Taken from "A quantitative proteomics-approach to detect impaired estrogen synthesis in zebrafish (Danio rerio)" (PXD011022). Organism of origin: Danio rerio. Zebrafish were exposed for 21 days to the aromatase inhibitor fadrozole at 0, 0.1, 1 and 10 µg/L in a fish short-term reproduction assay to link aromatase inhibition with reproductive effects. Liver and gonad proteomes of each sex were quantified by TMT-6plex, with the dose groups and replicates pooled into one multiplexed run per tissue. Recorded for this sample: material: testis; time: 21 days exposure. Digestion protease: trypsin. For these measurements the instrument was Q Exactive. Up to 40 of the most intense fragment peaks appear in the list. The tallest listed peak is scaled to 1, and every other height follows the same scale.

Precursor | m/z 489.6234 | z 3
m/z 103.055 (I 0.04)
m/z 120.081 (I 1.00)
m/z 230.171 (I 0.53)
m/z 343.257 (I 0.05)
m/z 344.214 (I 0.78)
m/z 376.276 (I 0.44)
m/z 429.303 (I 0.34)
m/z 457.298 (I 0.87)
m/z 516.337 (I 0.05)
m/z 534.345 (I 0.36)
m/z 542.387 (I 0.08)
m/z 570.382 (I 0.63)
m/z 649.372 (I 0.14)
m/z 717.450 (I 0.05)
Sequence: (tmt)-NLLFTDGTK(tmt)
Est. probability: 0.99
Modified residues: a TMT 6/10/11-plex tag on the N-terminus and a TMT 6/10/11-plex tag on K9
Molecular formula: C61[13C]8H113N13[15N]2O19
Intensity explained: 98%
Backbone bonds with an ion: 7 of 8
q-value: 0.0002
Precursor neutral mass: 1465.848 Da
Residues the ladder does not order: G7-T8
Labelled peaks: 376.276 y1, 534.345 y3, 649.372 y4, 344.214 b1, 457.298 b2, 570.382 b3, 717.450 b4, 516.337 y3-H2O, 429.303 a2, 542.387 a3, 120.081 F immonium, 230.171 cleaved tag